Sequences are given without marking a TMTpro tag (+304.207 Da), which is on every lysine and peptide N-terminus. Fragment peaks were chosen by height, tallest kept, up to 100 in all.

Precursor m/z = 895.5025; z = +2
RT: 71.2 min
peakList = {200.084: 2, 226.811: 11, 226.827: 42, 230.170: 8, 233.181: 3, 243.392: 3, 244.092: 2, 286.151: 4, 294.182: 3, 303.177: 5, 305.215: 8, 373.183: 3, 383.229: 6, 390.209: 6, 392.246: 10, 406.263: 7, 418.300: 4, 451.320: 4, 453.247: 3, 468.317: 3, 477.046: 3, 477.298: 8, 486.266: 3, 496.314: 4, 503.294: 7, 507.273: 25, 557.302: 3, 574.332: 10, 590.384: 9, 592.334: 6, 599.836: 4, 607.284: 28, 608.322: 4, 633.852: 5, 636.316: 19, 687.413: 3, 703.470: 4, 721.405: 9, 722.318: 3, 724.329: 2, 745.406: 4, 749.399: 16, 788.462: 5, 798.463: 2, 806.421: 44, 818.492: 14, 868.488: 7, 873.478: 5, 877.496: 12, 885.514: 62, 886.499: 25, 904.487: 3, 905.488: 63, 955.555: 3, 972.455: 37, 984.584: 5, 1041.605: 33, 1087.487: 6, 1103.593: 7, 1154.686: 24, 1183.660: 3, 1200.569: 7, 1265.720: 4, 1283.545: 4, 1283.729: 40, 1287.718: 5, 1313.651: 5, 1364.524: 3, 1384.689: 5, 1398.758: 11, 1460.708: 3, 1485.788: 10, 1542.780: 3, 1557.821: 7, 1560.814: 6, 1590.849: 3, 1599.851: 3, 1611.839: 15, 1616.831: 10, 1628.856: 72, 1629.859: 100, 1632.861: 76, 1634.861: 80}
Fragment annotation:
y2 +QR 303.177
y3 +S 390.209
y4 +L 503.294
y5 +A 574.332
y6 +I 687.413
y7 +T 788.462
y8 +P 885.514
y9 +V 984.584
y10 +G 1041.605
y11 +L 1154.686
y12 +E 1283.729
y13 +D 1398.758
b1 +S 392.246
b2 +D 507.273
b3 +E 636.316
b4 +L 749.399
b5 +G 806.421
b6 +V 905.488
b8 +PT 1103.593
b10 +IA 1287.718
y2-NH3 286.151
y3-NH3 373.183
y4-NH3 486.266
y5-NH3 557.302
y8-NH3 868.488
y12-H2O 1265.720
y12-NH3(2+) 633.852
a3 608.322
a4 721.405
a6 877.496
precursor-H2O(2+) 886.499
internal PTIA 383.229
internal PTIAL 496.314
whole tag 305.215
Potential peptides: {"SDELGVPTIALSQR": "very strong"}
PTMs: only the fixed ones; Formula: C71[13C]7H133N19[15N]2O26; Backbone bonds with an ion: 12 of 13; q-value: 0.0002; Protein: Branched-chain amino acid transport system substrate-binding protein (livJ, Q6MGQ1); Residues: 261-274; Taxon: Bdellovibrio bacteriovorus; Observed mass: 1788.990 Da

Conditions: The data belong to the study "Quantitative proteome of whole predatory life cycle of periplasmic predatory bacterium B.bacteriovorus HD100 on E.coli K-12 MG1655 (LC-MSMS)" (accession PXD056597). Species sampled: Bdellovibrio bacteriovorus HD100. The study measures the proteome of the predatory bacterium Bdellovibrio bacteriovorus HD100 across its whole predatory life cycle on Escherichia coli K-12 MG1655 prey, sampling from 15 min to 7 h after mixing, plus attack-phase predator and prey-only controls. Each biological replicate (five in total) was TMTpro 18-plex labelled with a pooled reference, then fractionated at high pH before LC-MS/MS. Sample conditions: strain: HD100 and K-12 MG1655; material: cell pellet; genotype: wild type; medium: Ca/HEPES buffer. The enzyme used for digestion was trypsin. What were the spectra measured on? Orbitrap Fusion Lumos.